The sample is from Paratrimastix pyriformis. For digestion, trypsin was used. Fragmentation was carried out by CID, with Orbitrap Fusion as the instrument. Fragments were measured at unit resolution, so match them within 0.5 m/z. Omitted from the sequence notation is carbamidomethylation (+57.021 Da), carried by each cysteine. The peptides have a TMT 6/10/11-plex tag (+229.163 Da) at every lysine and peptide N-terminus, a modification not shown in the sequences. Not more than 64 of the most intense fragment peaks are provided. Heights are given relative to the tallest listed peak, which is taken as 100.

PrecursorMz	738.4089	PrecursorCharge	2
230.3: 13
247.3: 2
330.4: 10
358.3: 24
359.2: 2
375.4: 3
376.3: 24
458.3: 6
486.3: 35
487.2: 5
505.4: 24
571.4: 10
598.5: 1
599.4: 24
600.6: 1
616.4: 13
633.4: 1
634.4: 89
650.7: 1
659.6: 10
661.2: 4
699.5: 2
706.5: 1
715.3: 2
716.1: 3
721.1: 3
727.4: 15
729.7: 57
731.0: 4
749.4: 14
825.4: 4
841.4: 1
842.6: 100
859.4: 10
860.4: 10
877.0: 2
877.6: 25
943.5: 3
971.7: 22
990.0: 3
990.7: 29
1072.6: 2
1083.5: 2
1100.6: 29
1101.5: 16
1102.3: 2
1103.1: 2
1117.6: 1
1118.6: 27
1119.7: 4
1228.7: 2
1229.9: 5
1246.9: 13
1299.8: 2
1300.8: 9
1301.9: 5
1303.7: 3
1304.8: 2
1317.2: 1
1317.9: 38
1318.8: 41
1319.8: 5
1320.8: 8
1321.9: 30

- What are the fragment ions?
  y1 at 376.3; y2 at 505.4; y3 at 634.4; y4 at 749.4; y4++ at 375.4; y5 at 877.6; y6 at 990.7; y7 at 1118.6; b1 at 358.3; b2 at 486.3; b3 at 599.4; b4 at 727.4; b5 at 842.6; b6 at 971.7; b7 at 1100.6; y3-H2O at 616.4; y5-H2O at 859.4; y5-NH3 at 860.4; b5-NH3 at 825.4; a1 at 330.4; a2 at 458.3; a3 at 571.4; a4 at 699.5; a6 at 943.5; a7 at 1072.6; precursor-H2O++ at 729.7; b1 iso1 at 359.2; b2 iso1 at 487.2; b3 iso1 at 600.6; b7 iso1 at 1101.5; y7 iso1 at 1119.7

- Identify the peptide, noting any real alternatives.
  1. QQIQDEEK, secure

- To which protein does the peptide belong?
  Luminal-binding protein 4 (PAPYR_3039, A0ABQ8UTB7), residues 680 to 687.